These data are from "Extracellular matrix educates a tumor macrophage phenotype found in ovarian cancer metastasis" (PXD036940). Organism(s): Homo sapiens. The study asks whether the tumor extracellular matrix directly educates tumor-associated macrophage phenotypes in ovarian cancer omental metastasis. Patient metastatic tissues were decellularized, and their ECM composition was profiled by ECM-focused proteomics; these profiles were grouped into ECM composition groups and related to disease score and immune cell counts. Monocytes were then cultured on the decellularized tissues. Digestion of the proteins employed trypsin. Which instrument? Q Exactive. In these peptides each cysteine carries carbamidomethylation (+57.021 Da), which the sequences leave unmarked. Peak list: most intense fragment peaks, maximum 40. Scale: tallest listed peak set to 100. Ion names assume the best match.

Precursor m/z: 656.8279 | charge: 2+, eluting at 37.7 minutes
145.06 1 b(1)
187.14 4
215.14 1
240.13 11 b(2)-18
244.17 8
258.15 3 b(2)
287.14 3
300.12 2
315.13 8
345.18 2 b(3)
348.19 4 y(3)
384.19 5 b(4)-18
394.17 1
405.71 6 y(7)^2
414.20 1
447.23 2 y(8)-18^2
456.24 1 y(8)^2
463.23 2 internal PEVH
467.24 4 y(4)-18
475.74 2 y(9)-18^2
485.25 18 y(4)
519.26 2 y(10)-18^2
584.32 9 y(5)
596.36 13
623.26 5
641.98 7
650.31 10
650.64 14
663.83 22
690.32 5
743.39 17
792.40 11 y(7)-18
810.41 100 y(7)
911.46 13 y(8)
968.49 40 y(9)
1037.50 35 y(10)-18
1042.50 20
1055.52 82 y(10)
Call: (carb)-TLSGTPEVHSNK [90%]
Mods: carbamylation on the N-terminus; Molecular formula: C54H89N17O21; Precursor mass error: -0.5 ppm; Bond coverage: 8 of 11; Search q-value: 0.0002; Protein: Collagen alpha-3(VI) chain (COL6A3, P12111); Protein's organism: Homo sapiens; Precursor neutral mass: 1311.641 Da